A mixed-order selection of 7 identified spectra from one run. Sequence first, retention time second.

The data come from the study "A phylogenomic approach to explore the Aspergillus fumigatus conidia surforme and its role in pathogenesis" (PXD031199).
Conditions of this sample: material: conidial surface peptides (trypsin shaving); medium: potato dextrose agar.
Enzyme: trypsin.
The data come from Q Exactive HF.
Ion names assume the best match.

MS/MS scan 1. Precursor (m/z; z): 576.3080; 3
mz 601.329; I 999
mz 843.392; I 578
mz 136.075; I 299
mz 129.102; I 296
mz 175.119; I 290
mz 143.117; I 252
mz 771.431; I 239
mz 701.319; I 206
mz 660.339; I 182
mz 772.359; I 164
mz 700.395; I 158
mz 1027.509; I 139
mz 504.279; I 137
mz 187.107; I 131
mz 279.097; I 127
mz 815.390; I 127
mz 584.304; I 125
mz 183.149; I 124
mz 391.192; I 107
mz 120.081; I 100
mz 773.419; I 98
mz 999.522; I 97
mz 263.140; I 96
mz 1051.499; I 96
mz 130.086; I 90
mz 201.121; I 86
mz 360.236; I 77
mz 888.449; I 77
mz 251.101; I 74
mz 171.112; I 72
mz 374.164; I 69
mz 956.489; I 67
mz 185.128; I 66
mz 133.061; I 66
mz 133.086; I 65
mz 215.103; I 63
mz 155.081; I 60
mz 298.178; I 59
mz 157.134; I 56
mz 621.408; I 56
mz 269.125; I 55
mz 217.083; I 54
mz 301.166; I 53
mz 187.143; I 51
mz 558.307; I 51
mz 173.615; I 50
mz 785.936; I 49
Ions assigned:
* 143.117 = AV-CO internal
* 157.134 = AL-CO internal
* 171.112 = AV internal
* 175.119 = y1
* 185.128 = AL internal
* 201.121 = LS internal
* 217.083 = TD internal
* 269.125 = b2-NH3
* 298.178 = PLS internal
* 301.166 = y5²⁺
* 374.164 = y3-NH3
* 391.192 = y3
* 504.279 = y4
* 584.304 = y5-NH3
* 601.329 = y5
* 660.339 = b13-NH3²⁺
* 700.395 = y6
* 701.319 = b6
* 771.431 = y7
* 772.359 = b7
* 843.392 = b8
* 956.489 = b9
* 999.522 = a10
* 1027.509 = b10
Proposed sequence: ERQATDAALAVPLSER
Probability: 0.99
Alternatives: none close
Recorded at 44.6 min

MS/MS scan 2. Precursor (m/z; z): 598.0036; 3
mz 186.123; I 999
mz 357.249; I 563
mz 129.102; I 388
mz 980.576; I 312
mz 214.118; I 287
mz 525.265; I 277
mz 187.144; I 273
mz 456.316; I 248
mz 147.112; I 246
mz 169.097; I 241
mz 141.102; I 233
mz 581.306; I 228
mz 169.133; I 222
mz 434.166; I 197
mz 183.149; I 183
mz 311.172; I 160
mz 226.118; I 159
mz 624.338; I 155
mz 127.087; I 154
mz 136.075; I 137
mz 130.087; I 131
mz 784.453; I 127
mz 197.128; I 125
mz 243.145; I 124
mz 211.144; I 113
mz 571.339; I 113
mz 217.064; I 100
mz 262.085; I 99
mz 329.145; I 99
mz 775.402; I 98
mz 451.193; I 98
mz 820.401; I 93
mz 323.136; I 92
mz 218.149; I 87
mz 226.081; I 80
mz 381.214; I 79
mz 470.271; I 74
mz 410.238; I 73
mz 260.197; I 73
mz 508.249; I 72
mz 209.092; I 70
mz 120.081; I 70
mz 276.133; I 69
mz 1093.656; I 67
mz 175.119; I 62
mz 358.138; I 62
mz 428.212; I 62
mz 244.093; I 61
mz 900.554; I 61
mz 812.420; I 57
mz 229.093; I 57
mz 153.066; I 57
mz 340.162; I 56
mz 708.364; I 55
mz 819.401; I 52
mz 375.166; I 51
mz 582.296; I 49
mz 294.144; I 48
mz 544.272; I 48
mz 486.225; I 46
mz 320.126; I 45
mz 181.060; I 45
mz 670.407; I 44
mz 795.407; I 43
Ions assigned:
* 129.102 = y1-H2O
* 130.087 = y1-NH3
* 147.112 = y1
* 186.123 = a2
* 214.118 = b2
* 260.197 = y2
* 311.172 = PVN internal
* 329.145 = NVD internal
* 357.249 = y3
* 410.238 = PVNV internal
* 428.212 = VNVD internal
* 456.316 = y4
* 470.271 = NNKI internal
* 486.225 = ENNK internal
* 525.265 = PVNVD internal
* 571.339 = y5
* 670.407 = y6
* 784.453 = y7
* 795.407 = b7-NH3
* 812.420 = b7
* 980.576 = y9
* 1093.656 = y10
Proposed sequence: NVENNKIPVNVDVPIK
Probability: 0.99
Alternatives: none close
Recorded at 47.9 min

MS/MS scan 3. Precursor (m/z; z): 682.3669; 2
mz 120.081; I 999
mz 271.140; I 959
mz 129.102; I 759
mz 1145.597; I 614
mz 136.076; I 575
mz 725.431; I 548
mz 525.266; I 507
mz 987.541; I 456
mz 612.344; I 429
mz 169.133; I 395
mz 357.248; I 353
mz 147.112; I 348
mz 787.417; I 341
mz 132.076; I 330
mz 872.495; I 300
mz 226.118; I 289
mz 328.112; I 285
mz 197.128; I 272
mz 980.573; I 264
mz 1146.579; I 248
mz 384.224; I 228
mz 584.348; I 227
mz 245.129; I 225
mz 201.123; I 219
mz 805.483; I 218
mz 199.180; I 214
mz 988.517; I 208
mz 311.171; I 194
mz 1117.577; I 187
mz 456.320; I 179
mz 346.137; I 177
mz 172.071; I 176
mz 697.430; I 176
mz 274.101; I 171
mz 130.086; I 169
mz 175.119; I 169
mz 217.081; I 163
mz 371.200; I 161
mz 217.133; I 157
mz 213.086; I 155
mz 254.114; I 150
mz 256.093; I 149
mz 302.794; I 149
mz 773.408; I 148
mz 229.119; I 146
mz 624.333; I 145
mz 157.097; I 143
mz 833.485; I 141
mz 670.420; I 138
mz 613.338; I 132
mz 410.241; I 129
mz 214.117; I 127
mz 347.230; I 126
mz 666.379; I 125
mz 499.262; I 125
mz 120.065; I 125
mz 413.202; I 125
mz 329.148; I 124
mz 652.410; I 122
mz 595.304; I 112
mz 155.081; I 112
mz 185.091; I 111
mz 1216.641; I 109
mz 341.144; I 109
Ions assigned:
* 120.065 = y1
* 120.081 = immonium F
* 201.123 = y2-H2O
* 256.093 = DTG-H2O internal
* 274.101 = DTG internal
* 371.200 = b3
* 499.262 = b4
* 584.348 = a5
* 612.344 = b5
* 697.430 = a6
* 725.431 = b6
* 872.495 = b7
* 987.541 = b8
* 1145.597 = b10
Proposed sequence: VDRQIIFDTGVT
Probability: 0.99
Alternatives: none close
Recorded at 50.6 min

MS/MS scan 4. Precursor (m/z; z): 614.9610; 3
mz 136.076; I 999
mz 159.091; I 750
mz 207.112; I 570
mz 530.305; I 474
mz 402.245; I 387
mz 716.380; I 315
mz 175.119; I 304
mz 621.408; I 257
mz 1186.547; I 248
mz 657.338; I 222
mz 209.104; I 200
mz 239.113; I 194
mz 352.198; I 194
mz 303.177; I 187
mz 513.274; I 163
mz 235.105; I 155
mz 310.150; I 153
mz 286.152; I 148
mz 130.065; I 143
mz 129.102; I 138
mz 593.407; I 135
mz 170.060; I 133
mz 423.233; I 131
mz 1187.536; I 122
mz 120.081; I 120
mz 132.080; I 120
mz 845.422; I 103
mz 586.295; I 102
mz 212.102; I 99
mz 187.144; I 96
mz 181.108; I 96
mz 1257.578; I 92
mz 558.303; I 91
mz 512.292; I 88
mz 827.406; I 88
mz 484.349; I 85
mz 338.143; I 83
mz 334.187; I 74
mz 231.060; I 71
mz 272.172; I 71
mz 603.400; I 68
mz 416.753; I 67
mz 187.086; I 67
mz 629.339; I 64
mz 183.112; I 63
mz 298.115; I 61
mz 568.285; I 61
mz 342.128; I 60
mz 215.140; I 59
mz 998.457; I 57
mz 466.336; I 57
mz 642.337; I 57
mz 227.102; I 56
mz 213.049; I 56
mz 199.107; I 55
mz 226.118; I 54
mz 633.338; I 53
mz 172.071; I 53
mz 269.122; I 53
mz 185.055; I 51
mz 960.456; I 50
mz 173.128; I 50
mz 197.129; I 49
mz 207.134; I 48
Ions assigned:
* 136.076 = immonium Y
* 159.091 = immonium W
* 175.119 = y1
* 181.108 = HA-CO internal
* 187.144 = LT-CO internal
* 197.129 = LT-H2O internal
* 199.107 = PE-CO internal
* 207.112 = a2
* 209.104 = HA internal
* 215.140 = LT internal
* 227.102 = PE internal
* 235.105 = b2
* 239.113 = TH internal
* 286.152 = y2-NH3
* 303.177 = y2
* 310.150 = THA internal
* 334.187 = LTH-H2O internal
* 342.128 = PED internal
* 352.198 = LTH internal
* 402.245 = y3
* 423.233 = LTHA internal
* 512.292 = y4-H2O
* 513.274 = y4-NH3
* 530.305 = y4
* 558.303 = a5
* 568.285 = b5-H2O
* 586.295 = b5
* 629.339 = a6
* 657.338 = b6
* 716.380 = y5
* 827.406 = y6-H2O
* 845.422 = y6
* 960.456 = y7
* 998.457 = b9
* 1186.547 = y9
* 1257.578 = y10
Proposed sequence: AYLTHAPEDEWQVQR
Probability: 0.99
Alternatives: none close
Recorded at 45.2 min

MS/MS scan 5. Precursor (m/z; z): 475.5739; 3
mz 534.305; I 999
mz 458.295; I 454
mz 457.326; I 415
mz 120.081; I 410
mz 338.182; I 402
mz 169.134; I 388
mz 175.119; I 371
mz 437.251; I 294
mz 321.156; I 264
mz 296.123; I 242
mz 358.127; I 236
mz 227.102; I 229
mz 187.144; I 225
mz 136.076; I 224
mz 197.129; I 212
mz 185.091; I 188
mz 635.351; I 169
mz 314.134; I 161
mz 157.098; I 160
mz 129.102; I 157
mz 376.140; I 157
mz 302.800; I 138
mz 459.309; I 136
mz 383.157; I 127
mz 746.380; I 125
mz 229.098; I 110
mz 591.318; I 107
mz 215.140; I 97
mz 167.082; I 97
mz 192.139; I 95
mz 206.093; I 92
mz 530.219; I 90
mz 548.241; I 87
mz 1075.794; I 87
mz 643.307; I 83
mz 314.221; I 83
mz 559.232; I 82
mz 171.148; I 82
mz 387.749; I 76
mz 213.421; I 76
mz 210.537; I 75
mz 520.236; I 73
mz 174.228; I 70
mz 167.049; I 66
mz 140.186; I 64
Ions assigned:
* 120.081 = immonium F
* 136.076 = immonium Y
* 157.098 = a2
* 167.082 = b2-H2O
* 169.134 = PV-CO internal
* 175.119 = y1
* 185.091 = b2
* 197.129 = PV internal
* 227.102 = PE internal
* 296.123 = b3-H2O
* 314.134 = b3
* 321.156 = y2-NH3
* 338.182 = y2
* 383.157 = b4-H2O
* 437.251 = y3
* 530.219 = b5-H2O
* 534.305 = y4
* 548.241 = b5
* 635.351 = y5
* 643.307 = b6-H2O
* 746.380 = y6-H2O
Proposed sequence: SPESFLETPVYR
Probability: 0.99
Alternatives: none close
Recorded at 51.3 min

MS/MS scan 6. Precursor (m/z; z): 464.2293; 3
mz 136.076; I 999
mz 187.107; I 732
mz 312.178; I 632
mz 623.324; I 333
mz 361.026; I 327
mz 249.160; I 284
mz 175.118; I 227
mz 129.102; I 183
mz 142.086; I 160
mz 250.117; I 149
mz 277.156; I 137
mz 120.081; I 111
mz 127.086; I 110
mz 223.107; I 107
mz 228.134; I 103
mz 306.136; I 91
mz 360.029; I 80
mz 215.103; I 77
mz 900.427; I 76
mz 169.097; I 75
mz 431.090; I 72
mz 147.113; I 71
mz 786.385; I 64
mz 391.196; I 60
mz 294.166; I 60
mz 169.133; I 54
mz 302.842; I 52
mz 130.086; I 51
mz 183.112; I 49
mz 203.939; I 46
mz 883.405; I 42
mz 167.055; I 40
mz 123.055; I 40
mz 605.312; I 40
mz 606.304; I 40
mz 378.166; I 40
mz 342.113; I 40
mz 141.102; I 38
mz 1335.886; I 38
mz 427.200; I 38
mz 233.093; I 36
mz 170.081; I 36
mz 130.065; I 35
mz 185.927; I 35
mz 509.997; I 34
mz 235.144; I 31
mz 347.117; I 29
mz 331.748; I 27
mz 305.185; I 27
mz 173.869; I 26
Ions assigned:
* 136.076 = immonium Y
* 175.118 = y1
* 187.107 = a2
* 215.103 = b2
* 228.134 = LN internal
* 249.160 = YL-CO internal
* 277.156 = YL internal
* 294.166 = y2-H2O
* 312.178 = y2
* 378.166 = b3
* 391.196 = YLN internal
* 427.200 = y3
* 605.312 = y5-H2O
* 606.304 = y5-NH3
* 623.324 = y5
* 786.385 = y6
* 883.405 = y7-NH3
* 900.427 = y7
Proposed sequence: DVYLNYPVDHR
Probability: 0.99
Alternatives: none close
Recorded at 43.5 min

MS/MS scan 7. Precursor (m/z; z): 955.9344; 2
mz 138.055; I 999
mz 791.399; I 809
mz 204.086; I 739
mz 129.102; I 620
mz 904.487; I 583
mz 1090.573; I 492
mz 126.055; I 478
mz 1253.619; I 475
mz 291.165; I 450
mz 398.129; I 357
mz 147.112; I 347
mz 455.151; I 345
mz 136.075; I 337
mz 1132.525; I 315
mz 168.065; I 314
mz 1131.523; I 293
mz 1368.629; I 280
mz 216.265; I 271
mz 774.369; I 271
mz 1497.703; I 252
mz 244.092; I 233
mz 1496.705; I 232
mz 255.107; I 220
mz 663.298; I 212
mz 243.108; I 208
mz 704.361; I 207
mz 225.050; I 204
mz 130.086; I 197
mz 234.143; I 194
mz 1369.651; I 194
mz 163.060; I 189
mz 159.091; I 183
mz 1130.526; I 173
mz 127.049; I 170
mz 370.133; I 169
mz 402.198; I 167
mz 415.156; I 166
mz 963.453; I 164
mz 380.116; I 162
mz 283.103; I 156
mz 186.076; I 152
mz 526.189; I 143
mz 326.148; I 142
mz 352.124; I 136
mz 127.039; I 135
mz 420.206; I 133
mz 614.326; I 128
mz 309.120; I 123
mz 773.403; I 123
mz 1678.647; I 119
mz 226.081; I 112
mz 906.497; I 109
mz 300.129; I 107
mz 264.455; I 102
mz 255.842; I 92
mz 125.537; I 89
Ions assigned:
* 129.102 = y1-H2O
* 130.086 = y1-NH3
* 136.075 = immonium Y
* 147.112 = y1
* 159.091 = immonium W
* 226.081 = b3-H2O
* 234.143 = y2
* 243.108 = AGN internal
* 244.092 = b3
* 283.103 = b4-H2O
* 291.165 = y3
* 300.129 = AGNG internal
* 398.129 = b5-NH3
* 402.198 = y4-H2O
* 415.156 = b5
* 420.206 = y4
* 455.151 = b6-NH3
* 526.189 = b7-NH3
* 704.361 = y6
* 774.369 = y7-NH3
* 791.399 = y7
* 904.487 = y8
* 1090.573 = y9
* 1253.619 = y10
* 1368.629 = y11
* 1496.705 = y13
* 1497.703 = y13 13C
Proposed sequence: GDAGNGADYWISRQEGSK
Probability: 0.99
Alternatives: none close
Recorded at 41.5 min